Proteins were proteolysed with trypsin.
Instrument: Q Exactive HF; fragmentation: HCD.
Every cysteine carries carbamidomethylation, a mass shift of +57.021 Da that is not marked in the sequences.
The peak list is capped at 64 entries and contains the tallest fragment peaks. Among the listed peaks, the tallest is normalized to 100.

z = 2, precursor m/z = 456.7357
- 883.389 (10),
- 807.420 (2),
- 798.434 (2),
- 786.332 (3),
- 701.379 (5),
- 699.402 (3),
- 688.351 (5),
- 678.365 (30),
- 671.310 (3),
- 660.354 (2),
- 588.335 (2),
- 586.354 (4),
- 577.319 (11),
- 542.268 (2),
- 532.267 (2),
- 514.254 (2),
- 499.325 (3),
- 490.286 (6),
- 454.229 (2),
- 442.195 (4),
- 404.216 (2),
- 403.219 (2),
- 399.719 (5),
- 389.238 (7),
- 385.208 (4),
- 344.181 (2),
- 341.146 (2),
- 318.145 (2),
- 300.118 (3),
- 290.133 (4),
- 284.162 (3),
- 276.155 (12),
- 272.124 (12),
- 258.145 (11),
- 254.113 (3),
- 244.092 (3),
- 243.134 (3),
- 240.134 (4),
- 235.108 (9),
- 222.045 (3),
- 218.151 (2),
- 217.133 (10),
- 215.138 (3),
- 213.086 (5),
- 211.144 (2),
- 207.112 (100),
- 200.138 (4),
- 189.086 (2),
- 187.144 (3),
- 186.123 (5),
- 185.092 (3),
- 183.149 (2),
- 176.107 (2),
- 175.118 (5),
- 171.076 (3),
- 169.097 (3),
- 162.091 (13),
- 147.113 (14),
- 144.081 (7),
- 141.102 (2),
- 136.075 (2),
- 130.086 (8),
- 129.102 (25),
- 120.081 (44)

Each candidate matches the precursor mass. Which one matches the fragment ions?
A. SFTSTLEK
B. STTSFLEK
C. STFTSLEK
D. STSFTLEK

The peptide is SFTSTLEK (A). Matched b and y ions stand at 7 for A, 5 for B, 5 for C and 5 for D.

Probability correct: 0.99
Peak assignments: 147.113 = y1, 276.155 = y2, 389.238 = y3, 490.286 = y4, 577.319 = y5, 678.365 = y6, 235.108 = b2, 129.102 = y1-18, 130.086 = y1-17, 258.145 = y2-18, 660.354 = y6-18, 807.420 = y7-18, 404.216 = y7-18^2, 318.145 = b3-18, 207.112 = a2, 171.076 = internal TS-18, 187.144 = internal TL-28, 189.086 = internal TS, 215.138 = internal TL, 243.134 = internal LE, 272.124 = internal TST-18, 290.133 = internal TST, 344.181 = internal TLE, 403.219 = internal TSTL, 120.081 = F immonium
Apparently also in the isolation window: LPDSPALAK [z=2] - 211.144 = b2, 218.151 = y2, 499.325 = y5, 586.354 = y6, 701.379 = y7, 798.434 = y8